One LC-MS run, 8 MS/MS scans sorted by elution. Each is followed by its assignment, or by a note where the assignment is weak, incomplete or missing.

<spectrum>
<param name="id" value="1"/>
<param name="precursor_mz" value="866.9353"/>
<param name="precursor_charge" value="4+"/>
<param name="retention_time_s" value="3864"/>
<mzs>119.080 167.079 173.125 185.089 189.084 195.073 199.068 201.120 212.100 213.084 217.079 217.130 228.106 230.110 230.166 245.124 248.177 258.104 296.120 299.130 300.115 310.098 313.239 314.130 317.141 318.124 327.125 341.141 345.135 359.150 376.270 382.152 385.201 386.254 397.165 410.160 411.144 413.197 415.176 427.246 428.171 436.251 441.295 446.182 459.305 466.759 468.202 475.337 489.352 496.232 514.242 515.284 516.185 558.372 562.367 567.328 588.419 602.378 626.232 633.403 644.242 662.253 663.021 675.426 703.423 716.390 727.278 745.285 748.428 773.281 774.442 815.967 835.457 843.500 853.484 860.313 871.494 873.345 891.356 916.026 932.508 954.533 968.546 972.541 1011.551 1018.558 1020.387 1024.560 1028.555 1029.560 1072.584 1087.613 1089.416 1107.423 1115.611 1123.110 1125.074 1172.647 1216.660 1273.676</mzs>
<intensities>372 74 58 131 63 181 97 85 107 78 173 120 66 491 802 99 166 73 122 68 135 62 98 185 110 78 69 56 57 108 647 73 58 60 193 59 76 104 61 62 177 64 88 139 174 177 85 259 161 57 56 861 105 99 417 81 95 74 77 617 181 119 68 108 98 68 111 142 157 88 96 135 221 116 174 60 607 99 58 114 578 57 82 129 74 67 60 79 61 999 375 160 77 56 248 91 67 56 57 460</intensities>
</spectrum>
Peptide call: TQSESETQESLTPSEVTK(+229.16)PFPPSDASVK(+229.16) - 99%
Theoretical neutral mass: 3463.7612 Da; Precursor error: -14.2 ppm; Intensity explained: 77%; Backbone bonds with an ion: 20 of 27; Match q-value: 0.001
Marked peaks: 1029.560 is y(8) | 515.284 is y(8)++ | 230.166 is cleaved tag | 376.270 is y(1) | 633.403 is y(4) | 871.494 is internal-PSEVTK(+229.16) | 932.508 is y(7) | 230.110 is b(2) | 1273.676 is y(10) | 562.367 is y(3) | 1072.584 is y(16)++ | 475.337 is y(2) | 835.457 is y(6) | 397.165 is internal-PPSD | 314.130 is internal-PSE | 644.242 is b(6)-H2O | 428.171 is b(4)-H2O | 466.759 is y(7)++ | 459.305 is internal-TK(+229.16) | 217.079 is internal-SE | 748.428 is y(5) | 745.285 is b(7)-H2O | 446.182 is b(4) | 300.115 is b(3)-NH3 | 815.967 is y(11)++ | 185.089 is internal-PS | 296.120 is internal-PSE-H2O | 217.130 is internal-PF-CO | 662.253 is b(6) | 916.026 is y(13)++ | 317.141 is b(3) | 359.150 is internal-ETQ | 212.100 is b(2)-H2O | 516.185 is b(5)-NH3 | 413.197 is internal-PSEV | 873.345 is b(8)-H2O | 558.372 is internal-VTK(+229.16) | 245.124 is internal-PF | 703.423 is internal-TK(+229.16)PF | 199.068 is internal-SE-H2O | 1123.110 is y(17)++ | 441.295 is internal-TK(+229.16)-H2O | 201.120 is internal-SL | 468.202 is internal-PPSDA | 213.084 is b(2)-NH3 | 318.124 is internal-SET | 1089.416 is b(10)-H2O | 1011.551 is y(8)-H2O | 167.079 is internal-PS-H2O | 602.378 is internal-K(+229.16)PF | 258.104 is internal-QE | 327.125 is internal-QSE-H2O | 299.130 is b(3)-H2O | 189.084 is internal-SE-CO | 415.176 is internal-TPSE | 1020.387 is b(9) | 891.356 is b(8) | 173.125 is internal-SL-CO | 345.135 is internal-QSE | 1107.423 is b(10) | 514.242 is internal-PSEVT | 341.141 is internal-ETQ-H2O

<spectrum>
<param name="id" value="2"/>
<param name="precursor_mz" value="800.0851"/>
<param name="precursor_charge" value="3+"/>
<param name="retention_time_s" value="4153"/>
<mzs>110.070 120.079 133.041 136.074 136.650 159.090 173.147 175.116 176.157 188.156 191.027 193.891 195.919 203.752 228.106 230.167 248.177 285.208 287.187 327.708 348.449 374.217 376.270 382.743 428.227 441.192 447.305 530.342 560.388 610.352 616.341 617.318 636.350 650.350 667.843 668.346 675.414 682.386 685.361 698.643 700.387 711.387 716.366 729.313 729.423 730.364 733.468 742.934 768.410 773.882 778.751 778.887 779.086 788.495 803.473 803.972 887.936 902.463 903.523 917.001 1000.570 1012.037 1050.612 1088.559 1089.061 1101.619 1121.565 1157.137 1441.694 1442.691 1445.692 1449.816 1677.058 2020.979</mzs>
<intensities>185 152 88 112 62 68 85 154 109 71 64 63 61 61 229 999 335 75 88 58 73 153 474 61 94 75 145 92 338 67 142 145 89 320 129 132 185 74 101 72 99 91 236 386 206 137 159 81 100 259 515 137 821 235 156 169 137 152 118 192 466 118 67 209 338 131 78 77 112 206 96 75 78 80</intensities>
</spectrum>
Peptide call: (+229.16)-M(+15.99)DEGN(+0.98)FK(+229.16)TPDIDLAK(+229.16) - 85%
Theoretical neutral mass: 2397.2706 Da; Precursor error: -15.5 ppm; Intensity explained: 43%; Backbone bonds with an ion: 10 of 14
Marked peaks: 230.167 is cleaved tag | 779.086 is prec-CH4SO+++ isotope | 778.751 is prec-CH4SO+++ | 376.270 is y(1) | 1000.570 is y(7) | 729.313 is b(5)-CH4SO | 560.388 is y(3) | 788.495 is y(5) | 675.414 is y(4) | 803.972 is y(10)++ isotope | 803.473 is y(10)++ | 120.079 is imm(F) | 447.305 is y(2) | 1101.619 is y(8) | 903.523 is y(6) | 428.227 is b(2)-CH4SO | 636.350 is y(13)+++

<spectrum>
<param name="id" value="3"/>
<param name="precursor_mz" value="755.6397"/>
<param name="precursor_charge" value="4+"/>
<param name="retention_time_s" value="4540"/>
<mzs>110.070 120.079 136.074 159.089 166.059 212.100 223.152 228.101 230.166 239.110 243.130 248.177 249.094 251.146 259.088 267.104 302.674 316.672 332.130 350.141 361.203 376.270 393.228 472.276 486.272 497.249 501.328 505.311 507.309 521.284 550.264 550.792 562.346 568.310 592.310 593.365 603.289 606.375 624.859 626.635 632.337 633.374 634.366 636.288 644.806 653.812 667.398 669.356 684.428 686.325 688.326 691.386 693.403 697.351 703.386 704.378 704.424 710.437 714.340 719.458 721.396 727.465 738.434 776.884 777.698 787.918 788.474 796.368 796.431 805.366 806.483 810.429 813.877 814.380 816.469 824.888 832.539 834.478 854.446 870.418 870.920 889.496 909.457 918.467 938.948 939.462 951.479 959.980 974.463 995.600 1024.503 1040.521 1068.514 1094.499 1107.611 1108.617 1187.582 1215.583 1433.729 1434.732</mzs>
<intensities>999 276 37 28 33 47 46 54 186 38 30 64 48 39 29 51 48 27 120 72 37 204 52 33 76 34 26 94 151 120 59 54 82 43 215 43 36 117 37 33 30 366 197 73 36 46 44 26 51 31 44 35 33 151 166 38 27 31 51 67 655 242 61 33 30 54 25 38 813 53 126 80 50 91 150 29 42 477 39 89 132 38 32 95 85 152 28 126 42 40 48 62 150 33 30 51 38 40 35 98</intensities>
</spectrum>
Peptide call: not identified

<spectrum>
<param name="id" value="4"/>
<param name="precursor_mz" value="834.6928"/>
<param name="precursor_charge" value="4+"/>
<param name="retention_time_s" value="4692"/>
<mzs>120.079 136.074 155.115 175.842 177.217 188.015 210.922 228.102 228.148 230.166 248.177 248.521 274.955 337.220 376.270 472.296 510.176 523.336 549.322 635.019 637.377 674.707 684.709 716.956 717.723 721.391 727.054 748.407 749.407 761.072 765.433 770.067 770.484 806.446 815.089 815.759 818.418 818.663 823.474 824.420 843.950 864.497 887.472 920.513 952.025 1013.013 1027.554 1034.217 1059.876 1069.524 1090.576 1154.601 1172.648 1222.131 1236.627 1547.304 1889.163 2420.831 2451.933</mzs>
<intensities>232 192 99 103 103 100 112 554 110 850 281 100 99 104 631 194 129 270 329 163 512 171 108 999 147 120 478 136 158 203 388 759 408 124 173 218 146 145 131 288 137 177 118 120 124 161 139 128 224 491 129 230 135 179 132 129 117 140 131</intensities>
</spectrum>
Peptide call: (+229.16)-LGK(+229.16)ADETK(+229.16)DEQFEEYVQNFK(+229.16) at M+1 - 99%
Theoretical neutral mass: 3333.7904 Da; Intensity explained: 47%; Backbone bonds with an ion: 10 of 19; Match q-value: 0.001
Marked peaks: 230.166 is cleaved tag | 770.067 is b(14)+++ | 376.270 is y(1) | 637.377 is y(3) | 727.054 is b(13)+++ | 765.433 is y(4) | 549.322 is b(9)+++ | 824.420 is b(15)+++ | 523.336 is y(2) | 120.079 is imm(F) | 1154.601 is b(14)++ | 472.296 is b(5)++ | 136.074 is imm(Y) | 864.497 is y(5) | 635.019 is b(11)+++ | 749.407 is y(4)-NH3 isotope | 1027.554 is y(6) | 748.407 is y(4)-NH3 | 823.474 is b(9)++ | 952.025 is b(11)++

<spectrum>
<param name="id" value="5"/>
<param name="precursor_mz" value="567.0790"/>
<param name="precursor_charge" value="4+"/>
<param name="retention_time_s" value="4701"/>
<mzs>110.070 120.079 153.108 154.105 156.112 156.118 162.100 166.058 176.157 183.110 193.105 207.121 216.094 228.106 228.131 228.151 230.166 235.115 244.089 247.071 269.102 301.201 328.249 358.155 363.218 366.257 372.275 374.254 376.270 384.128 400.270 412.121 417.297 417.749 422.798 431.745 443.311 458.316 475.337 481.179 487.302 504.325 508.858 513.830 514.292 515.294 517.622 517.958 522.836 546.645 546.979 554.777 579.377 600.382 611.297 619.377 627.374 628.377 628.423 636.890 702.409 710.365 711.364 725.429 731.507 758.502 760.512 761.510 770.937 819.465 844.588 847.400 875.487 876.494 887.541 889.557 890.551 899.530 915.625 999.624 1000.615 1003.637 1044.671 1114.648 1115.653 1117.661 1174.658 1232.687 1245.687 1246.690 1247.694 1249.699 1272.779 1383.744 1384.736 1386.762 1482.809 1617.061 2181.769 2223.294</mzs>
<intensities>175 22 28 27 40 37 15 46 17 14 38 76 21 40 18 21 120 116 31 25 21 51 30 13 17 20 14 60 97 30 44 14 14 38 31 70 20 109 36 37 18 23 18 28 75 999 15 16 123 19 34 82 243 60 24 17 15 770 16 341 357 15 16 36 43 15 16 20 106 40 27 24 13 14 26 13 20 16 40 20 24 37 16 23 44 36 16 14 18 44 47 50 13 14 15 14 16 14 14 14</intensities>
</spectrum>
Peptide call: (+229.16)-AVDIPHM(+15.99)D(-18.01)IEALK(+229.16)K(+229.16) - 60%; else (+229.16)-AVDIPHM(+15.99)DIE(-18.01)ALK(+229.16)K(+229.16) - 25%
Marked peaks, taking the likeliest candidate: 515.294 is b(3) | 628.377 is b(4) | 702.409 is y(8)++ | 110.070 is imm(H) | 230.166 is cleaved tag | 235.115 is internal-PH | 770.937 is y(9)++ | 376.270 is y(1) | 207.121 is internal-PH-CO | 514.292 is y(9)+++ | 431.745 is b(6)++ | 600.382 is a(4) | 301.201 is b(1) | 400.270 is b(2) | 819.465 is y(10)++ | 725.429 is b(5) | 546.979 is y(10)+++ isotope | 546.645 is y(10)+++ | 487.302 is a(3) | 372.275 is a(2)

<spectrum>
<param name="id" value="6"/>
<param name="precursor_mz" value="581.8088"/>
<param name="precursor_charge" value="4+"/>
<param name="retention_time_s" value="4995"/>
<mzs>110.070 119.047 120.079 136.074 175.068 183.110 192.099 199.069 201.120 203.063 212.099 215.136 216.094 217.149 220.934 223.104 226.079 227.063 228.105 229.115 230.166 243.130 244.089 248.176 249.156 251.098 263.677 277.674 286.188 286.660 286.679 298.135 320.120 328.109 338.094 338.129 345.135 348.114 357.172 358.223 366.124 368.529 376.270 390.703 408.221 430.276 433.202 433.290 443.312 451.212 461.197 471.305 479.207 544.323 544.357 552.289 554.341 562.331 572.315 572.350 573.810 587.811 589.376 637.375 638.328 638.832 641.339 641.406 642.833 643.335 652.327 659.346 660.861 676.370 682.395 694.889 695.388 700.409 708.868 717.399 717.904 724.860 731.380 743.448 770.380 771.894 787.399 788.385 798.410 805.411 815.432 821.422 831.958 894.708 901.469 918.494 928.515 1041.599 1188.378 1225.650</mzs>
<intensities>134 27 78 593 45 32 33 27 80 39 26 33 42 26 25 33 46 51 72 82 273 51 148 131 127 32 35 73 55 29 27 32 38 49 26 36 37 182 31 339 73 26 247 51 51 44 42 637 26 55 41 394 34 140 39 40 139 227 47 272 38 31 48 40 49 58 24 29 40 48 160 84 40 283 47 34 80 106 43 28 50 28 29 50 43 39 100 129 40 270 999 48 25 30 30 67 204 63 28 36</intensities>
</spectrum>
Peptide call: (+229.16)-QLTQDLLN(+0.98)SYIENEGK(+229.16) - 50%; else (+229.16)-QLTQDLLNSYIENEGK(+229.16) at M+1 - 40%
Marked peaks, taking the likeliest candidate: 815.432 is b(5) | 433.290 is y(2) | 136.074 is imm(Y) | 471.305 is b(2) | 358.223 is b(1) | 676.370 is y(4) | 230.166 is cleaved tag | 572.350 is b(3) | 805.411 is y(5) | 376.270 is y(1) | 562.331 is y(3) | 928.515 is b(6) | 348.114 is internal-N(+0.98)SY-H2O | 244.089 is internal-QD | 544.323 is y(3)-H2O | 554.341 is b(3)-H2O | 788.385 is y(5)-NH3 | 700.409 is b(4) | 787.399 is y(5)-H2O | 659.346 is y(4)-NH3 | 229.115 is internal-DL | 201.120 is internal-DL-CO | 366.124 is internal-N(+0.98)SY | 918.494 is y(6) | 1041.599 is b(7) | 243.130 is internal-IE | 682.395 is b(4)-H2O | 175.068 is internal-N(+0.98)S-CO | 216.094 is internal-QD-CO | 798.410 is b(5)-NH3 | 544.357 is a(3) | 203.063 is internal-N(+0.98)S | 345.135 is internal-TQD | 1225.650 is b(9)-H2O | 479.207 is internal-LN(+0.98)SY | 223.104 is internal-SY-CO | 215.136 is internal-LT | 251.098 is internal-SY | 357.172 is internal-QDL | 901.469 is y(6)-NH3 | 217.149 is y(2)++ | 443.312 is a(2)

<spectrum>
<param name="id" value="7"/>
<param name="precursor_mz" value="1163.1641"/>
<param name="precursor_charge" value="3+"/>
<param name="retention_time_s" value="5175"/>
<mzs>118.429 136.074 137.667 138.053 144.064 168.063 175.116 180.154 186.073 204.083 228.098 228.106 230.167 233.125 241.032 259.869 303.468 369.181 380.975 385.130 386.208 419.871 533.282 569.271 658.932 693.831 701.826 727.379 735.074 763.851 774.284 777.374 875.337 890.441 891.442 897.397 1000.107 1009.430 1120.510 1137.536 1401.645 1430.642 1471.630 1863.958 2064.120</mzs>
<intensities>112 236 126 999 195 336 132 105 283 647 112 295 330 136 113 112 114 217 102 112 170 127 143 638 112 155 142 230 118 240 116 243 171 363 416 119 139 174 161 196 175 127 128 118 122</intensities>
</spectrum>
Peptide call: (+229.16)-YNMRVEDYEPYPDDGMGYGDYPMLPNR at M+1 - 60%
Marked peaks: 569.271 is b(7)++ | 891.442 is y(7) isotope | 890.441 is y(7) | 230.167 is cleaved tag | 777.374 is b(4)-NH3 | 763.851 is b(10)++ | 136.074 is imm(Y) | 727.379 is y(6) | 369.181 is y(3)-NH3 | 1137.536 is b(7) | 386.208 is y(3) | 1120.510 is b(7)-NH3 | 175.116 is y(1) | 385.130 is internal-PDDG

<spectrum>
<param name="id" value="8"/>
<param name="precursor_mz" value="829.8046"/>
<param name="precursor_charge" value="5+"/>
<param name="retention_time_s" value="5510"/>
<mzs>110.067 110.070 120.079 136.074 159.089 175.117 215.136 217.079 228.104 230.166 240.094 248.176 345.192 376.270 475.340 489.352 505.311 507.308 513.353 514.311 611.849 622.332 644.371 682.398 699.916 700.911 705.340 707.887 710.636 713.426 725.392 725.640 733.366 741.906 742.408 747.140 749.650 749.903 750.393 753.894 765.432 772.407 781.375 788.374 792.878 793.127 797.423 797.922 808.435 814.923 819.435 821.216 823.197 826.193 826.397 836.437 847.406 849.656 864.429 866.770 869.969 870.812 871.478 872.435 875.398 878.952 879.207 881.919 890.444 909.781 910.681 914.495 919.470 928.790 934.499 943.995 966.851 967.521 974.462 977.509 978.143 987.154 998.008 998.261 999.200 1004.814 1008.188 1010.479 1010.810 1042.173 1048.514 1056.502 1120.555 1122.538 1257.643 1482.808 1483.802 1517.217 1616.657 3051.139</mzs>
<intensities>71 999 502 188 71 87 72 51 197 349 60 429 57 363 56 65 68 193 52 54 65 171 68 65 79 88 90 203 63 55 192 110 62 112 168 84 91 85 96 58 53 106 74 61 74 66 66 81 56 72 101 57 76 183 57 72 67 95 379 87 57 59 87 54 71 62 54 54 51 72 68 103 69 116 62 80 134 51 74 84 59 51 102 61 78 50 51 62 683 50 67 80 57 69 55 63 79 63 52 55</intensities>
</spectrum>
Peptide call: (+229.16)-DAGIRTLVMLDEQGEQLDRVEEGMN(+0.98)HINQDMK(+229.16) at M+1 - 60%; else (+229.16)-DAGIRTLVMLDEQGEQ(+0.98)LDRVEEGMNHINQDMK(+229.16) at M+1 - 15%; else (+229.16)-DAGIRTLVMLDEQGEQLDRVEEGMNHINQDMK(+229.16) at M+2 - 15%
Marked peaks, taking the likeliest candidate: 110.070 is imm(H) | 1010.810 is b(25)+++ | 864.429 is y(5) | 376.270 is y(1) | 230.166 is cleaved tag | 707.887 is b(11)++ | 507.308 is y(2) | 826.193 is prec-NH3^5 | 622.332 is y(3) | 928.790 is b(23)+++ | 772.407 is b(12)++ | 750.393 is y(4) | 866.770 is b(21)+++ | 977.509 is y(6) | 1056.502 is b(26)+++ | 836.437 is b(13)++ | 909.781 is b(22)+++ | 847.406 is y(5)-NH3 | 733.366 is y(4)-NH3 | 826.397 is prec-NH3^5 isotope | 345.192 is b(1)

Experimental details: Species sampled: Mus musculus. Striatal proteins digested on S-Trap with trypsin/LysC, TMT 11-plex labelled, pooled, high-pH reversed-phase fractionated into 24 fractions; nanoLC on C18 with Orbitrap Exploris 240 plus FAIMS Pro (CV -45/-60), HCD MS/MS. The sample: run type: fraction series; material: striatum; mixed conditions: vehicle + L-dopa and sitagliptin + L-dopa; fraction: fraction 11. Protein digestion was performed with trypsin. The measurements used Orbitrap Exploris 240 as the mass spectrometer and HCD for fragmentation.